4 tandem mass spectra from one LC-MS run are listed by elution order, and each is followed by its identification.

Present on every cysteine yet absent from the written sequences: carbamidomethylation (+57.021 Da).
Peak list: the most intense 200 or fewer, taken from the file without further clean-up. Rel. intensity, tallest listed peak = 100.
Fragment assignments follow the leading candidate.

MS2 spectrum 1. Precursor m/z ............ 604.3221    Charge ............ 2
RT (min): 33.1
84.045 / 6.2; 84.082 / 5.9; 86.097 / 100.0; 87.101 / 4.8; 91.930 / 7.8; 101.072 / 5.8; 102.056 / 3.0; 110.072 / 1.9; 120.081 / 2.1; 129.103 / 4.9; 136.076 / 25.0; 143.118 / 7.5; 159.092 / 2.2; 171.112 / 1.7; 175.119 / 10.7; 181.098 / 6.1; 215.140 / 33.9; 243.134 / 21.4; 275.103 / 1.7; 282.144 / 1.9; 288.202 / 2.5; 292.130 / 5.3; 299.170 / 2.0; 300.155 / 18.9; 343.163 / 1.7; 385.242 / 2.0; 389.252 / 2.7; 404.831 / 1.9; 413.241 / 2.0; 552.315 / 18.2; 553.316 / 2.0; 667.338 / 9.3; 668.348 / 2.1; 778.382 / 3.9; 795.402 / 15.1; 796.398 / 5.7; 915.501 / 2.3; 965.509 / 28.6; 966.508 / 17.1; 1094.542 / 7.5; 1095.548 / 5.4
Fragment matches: 175.12 is y1; 288.20 is y2; 389.25 is y3; 552.32 is y4; 667.34 is y5; 795.40 is y6; 965.51 is y8; 1094.54 is y9; 243.13 is b2; 300.16 is b3; 413.24 is b4; 778.38 is y6-NH3; 282.14 is b3-H2O; 215.14 is a2; 385.24 is a4; 143.12 is internal-GL-CO; 171.11 is internal-GL; 299.17 is internal-GLQ; 84.05 is Imm-E-H2O; 86.10 is Imm-L/I; 101.07 is Imm-Q; 102.06 is Imm-E; 136.08 is Imm-Y; 87.10 is Imm-L/I isotope; 553.32 is y4 isotope; 796.40 is y6 isotope; 966.51 is y8 isotope; 1095.55 is y9 isotope
Sequence: IEGLQDYTIR
Match probability: 0.99
Monoisotopic mass: 1206.6245 Da; Mass error: +4.3 ppm; Cleavages seen: 9 of 9; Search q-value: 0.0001; Source protein: LOC72520 protein (LOC72520, Q811J2); Organism: Mus musculus

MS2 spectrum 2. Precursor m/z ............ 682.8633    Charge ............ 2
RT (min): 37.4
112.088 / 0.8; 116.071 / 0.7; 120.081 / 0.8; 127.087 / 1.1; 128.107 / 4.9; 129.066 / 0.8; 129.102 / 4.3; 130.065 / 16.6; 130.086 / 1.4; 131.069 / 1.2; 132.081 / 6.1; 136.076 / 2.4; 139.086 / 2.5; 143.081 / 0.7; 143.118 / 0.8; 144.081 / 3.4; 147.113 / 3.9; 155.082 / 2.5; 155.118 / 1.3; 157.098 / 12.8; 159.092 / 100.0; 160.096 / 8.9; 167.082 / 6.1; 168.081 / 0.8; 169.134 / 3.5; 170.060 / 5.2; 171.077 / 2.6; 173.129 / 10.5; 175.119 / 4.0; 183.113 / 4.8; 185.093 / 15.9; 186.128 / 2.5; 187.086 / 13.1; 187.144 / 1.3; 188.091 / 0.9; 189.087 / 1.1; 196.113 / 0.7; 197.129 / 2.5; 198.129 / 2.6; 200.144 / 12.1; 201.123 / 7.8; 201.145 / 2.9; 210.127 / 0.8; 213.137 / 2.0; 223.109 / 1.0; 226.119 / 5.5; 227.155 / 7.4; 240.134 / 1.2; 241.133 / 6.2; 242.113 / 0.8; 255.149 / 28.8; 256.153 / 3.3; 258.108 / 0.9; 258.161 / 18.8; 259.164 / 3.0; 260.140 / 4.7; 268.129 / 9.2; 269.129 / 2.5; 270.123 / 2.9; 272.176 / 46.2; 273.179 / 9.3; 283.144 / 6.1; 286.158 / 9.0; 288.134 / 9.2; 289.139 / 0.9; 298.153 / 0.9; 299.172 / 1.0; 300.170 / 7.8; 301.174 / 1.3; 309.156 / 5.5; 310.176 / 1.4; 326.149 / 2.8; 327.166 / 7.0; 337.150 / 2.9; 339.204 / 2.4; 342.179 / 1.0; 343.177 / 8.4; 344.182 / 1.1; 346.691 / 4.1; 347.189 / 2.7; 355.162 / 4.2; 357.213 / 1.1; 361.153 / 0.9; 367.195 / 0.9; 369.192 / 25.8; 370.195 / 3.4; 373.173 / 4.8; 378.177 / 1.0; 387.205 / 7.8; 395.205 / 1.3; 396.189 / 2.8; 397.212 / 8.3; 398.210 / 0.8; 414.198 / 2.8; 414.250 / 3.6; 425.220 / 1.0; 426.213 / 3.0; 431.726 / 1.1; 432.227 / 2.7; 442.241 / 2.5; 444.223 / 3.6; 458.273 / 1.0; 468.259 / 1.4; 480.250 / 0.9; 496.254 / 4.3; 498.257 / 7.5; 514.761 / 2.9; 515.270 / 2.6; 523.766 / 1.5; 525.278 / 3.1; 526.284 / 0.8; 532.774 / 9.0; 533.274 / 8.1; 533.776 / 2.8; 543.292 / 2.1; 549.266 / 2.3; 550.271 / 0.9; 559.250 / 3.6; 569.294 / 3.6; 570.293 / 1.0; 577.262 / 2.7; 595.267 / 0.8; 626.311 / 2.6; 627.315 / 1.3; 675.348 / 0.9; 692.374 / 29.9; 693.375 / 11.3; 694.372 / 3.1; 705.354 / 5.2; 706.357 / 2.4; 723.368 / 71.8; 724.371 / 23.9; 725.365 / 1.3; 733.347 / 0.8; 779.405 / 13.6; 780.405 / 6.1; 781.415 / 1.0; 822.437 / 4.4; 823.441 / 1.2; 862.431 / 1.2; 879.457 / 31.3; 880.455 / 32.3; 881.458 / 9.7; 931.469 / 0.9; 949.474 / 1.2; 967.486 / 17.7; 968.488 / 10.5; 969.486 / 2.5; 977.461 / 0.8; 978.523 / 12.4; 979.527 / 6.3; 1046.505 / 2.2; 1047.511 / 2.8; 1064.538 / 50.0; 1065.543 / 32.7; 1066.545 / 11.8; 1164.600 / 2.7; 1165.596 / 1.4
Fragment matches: 147.11 is y1; 310.18 is y2; 397.21 is y3; 498.26 is y4; 569.29 is y5; 626.31 is y6; 723.37 is y7; 822.44 is y8; 879.46 is y9; 978.52 is y10; 1164.60 is y11; 201.12 is b2; 387.21 is b3; 543.29 is b5; 129.10 is y1-H2O; 130.09 is y1-NH3; 480.25 is y4-H2O; 705.35 is y7-H2O; 862.43 is y9-NH3; 183.11 is b2-H2O; 369.19 is b3-H2O; 468.26 is b4-H2O; 525.28 is b5-H2O; 173.13 is a2; 226.12 is internal-PGA; 327.17 is internal-PGAT; 343.18 is internal-WVG; 414.20 is internal-PGATS; 444.22 is internal-TWVG; 577.26 is internal-PGATSY; 136.08 is Imm-Y; 159.09 is Imm-W; 160.10 is Imm-W isotope; 344.18 is internal-WVG isotope; 370.20 is b3-H2O isotope; 526.28 is b5-H2O isotope; 570.29 is y5 isotope; 627.32 is y6 isotope; 706.36 is y7-H2O isotope; 724.37 is y7 isotope; 823.44 is y8 isotope; 880.46 is y9 isotope; 881.46 is y9 2nd isotope; 979.53 is y10 isotope; 1165.60 is y11 isotope
Sequence: VTWVGVPGATSYK
Match probability: 0.99
Monoisotopic mass: 1363.7136 Da; Mass error: -1.1 ppm; Cleavages seen: 11 of 12; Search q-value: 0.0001; Source protein: Collagen alpha-1(VII) chain (Col7a1, Q63870); Organism: Mus musculus

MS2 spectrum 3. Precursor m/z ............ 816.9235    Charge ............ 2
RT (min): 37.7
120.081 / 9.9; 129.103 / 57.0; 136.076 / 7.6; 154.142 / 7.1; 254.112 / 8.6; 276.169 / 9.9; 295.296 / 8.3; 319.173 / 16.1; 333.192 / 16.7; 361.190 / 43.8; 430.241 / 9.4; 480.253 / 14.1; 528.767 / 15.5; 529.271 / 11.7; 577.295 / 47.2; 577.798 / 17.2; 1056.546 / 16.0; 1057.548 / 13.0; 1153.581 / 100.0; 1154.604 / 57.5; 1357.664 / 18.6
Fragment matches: 319.17 is y3; 1056.55 is y10; 528.77 is y10(2+); 1153.58 is y11; 577.30 is y11(2+); 1357.66 is y13; 276.17 is b2; 333.19 is b3; 480.25 is b4; 430.24 is internal-KGFP; 120.08 is Imm-F; 529.27 is y10(2+) isotope; 577.80 is y11(2+) isotope; 1057.55 is y10 isotope
Sequence: FKGFPPPVLSEDGSR
Match probability: 0.90
Monoisotopic mass: 1631.8308 Da; Mass error: +1.0 ppm; Cleavages seen: 5 of 14; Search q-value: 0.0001; Source protein: Myoferlin (Myof, Q69ZN7); Organism: Mus musculus

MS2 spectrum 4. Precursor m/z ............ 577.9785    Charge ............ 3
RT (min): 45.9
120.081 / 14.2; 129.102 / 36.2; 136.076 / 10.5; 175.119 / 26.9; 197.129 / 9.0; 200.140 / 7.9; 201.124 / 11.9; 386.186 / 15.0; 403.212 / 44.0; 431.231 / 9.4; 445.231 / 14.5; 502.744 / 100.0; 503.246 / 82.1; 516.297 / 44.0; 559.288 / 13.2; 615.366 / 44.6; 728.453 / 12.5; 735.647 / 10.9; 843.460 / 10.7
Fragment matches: 175.12 is y1; 403.21 is y3; 516.30 is y4; 615.37 is y5; 728.45 is y6; 445.23 is b7(2+); 502.74 is b8(2+); 559.29 is b9(2+); 386.19 is y3-NH3; 197.13 is a2; 503.25 is b8(2+) isotope
Sequence: [-17.0265]-QILEREHDLVLPMR
Match probability: 0.90
Monoisotopic mass: 1730.9138 Da; Mass error: -0.1 ppm; Cleavages seen: 6 of 13; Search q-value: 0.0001; Source protein: Fatty acid synthase (Fasn, P19096); Organism: Mus musculus

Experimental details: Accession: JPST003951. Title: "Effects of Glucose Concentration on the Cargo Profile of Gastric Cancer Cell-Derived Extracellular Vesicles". Source species: Mus musculus. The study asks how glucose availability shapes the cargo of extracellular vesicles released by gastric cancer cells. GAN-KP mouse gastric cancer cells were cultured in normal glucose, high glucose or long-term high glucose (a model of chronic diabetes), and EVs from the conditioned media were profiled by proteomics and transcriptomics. Recorded for this sample: strain: GAN-KP gastric cancer cells; material: extracellular vesicles from conditioned medium. Enzyme used for proteolysis: trypsin. Data were collected on Q Exactive.